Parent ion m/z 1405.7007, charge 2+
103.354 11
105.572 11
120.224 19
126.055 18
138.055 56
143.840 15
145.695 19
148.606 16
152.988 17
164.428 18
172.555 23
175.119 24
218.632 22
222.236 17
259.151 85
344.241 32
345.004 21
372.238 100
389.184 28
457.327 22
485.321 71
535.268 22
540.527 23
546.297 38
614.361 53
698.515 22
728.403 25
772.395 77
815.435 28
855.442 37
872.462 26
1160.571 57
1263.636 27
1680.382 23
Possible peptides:
1. [iTRAQ4plex]-NLLENSGWVTQYTPYQPEVSQGR: confident, 99%
PTMs: an iTRAQ 4-plex tag on the N-terminus | Molecular formula: C122[13C]3H188N33[15N]O40 | Precursor mass error: +2.7 ppm | Intensity explained: 64% | Bonds covered: 11 of 22 | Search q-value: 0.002 | Protein match: Glycine dehydrogenase (decarboxylating), mitochondrial (Gldc, Q91W43) | Residues: 155-177 | Taxon: Mus musculus | Precursor neutral mass: 2809.387 Da
Matched peaks:
ion	m/z
y1	175.119
b1	259.151
a2	344.241
b2	372.238
int. PYQ	389.184
a3	457.327
b3	485.321
y5	546.297
b4	614.361
b5	728.403
y7	772.395
b6	815.435
b7-NH3	855.442
b7	872.462
y10	1160.571

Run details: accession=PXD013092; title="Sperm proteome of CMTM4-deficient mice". Sample from Mus musculus. Conditions of this sample: material: sperm; itraq mix: Cmtm4 knockout and wild type. Enzyme used for proteolysis: trypsin. Instrument of acquisition: Q Exactive.